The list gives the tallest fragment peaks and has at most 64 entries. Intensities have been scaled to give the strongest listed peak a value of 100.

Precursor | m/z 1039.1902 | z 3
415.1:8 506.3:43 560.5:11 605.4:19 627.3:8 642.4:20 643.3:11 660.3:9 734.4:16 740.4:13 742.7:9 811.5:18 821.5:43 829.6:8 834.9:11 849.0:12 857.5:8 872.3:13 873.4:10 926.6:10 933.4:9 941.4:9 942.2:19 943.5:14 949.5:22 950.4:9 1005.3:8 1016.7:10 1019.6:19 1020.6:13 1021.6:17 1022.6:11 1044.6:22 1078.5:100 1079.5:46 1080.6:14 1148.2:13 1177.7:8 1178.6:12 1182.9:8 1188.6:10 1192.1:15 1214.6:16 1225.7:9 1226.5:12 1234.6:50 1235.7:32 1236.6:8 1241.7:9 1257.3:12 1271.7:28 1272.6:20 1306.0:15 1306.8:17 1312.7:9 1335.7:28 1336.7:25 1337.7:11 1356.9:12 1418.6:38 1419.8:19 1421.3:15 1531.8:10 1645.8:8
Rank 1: ADKAQILADLADIVN[+0.9840]DITGVEQSEVTEEK 0.85
Modified residues: deamidation on N15
Chemical formula: C132H219N33O53
Calculated mass: 3114.5456 Da
Intensity explained: 52%
Bond coverage: 14 of 28
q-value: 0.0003
From protein: Acyl carrier protein (acpP, U1F344)
Position in protein: 2-30
Measured neutral mass: 3114.549 Da
Explained peaks: y4 (506.3), y5 (605.4), b6 (627.3), y6 (734.4), b7 (740.4), b8 (811.5), y7 (821.5), b9 (926.6), b18^2+ (941.4), y8 (949.5), y8 isotope (950.4), b20^2+ (1019.6), b10-18 (1021.6), y9 (1078.5), y9 isotope (1079.5), b22^2+ (1148.2), y10 (1177.7), y22^2+ (1188.6), b12 (1225.7), y11 (1234.6), y11 isotope (1235.7), b25^2+ (1306.0), y12 (1335.7), y12 isotope (1336.7)

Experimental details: Origin (species): Cutibacterium granulosum DSM 20700. Proteolysis: trypsin. Mass spectrometer: Orbitrap Fusion Lumos. Fragmentation method: CID. MS2 resolution: low (0.5 m/z tolerance).